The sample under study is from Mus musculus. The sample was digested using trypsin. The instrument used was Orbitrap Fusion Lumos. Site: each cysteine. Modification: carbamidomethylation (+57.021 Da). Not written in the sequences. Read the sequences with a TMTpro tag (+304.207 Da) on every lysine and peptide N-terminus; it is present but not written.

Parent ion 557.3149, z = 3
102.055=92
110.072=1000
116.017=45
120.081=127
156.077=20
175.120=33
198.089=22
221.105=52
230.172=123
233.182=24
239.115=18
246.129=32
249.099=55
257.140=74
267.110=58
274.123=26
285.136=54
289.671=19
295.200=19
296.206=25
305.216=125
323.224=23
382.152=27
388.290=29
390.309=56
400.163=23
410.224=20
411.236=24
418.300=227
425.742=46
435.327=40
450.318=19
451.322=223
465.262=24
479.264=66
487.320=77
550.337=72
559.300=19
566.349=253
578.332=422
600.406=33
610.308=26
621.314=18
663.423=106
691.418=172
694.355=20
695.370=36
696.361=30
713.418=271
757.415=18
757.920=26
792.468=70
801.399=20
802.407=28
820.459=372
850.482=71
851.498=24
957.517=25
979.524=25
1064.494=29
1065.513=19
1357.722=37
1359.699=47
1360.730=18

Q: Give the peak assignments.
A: 102.055 imm E; 110.072 imm H; 120.081 imm F; 239.115 internal-EH-28; 246.129 internal-CI-28; 249.099 internal-EH-18; 257.140 internal-HF-28; 267.110 internal-EH; 274.123 internal-CI; 285.136 internal-HF; 305.216 tag ion; 390.309 a1; 400.163 internal-HFD; 418.300 b1; 425.742 y4(2+); 451.322 y1; 479.264 b5(2+); 550.337 a2; 566.349 y2; 578.332 b2; 610.308 b7(2+); 663.423 a3; 691.418 b3; 713.418 y3; 792.468 a4; 820.459 b4; 850.482 y4; 957.517 b5; 979.524 y5

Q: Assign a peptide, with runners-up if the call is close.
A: LCIEHFDK
Assignment confidence: 0.99

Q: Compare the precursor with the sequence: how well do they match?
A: Using the theoretical m/z of 557.3124, one obtains an error of +4.4 ppm.

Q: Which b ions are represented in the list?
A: b1, b2, b3, b4, b5 and b7.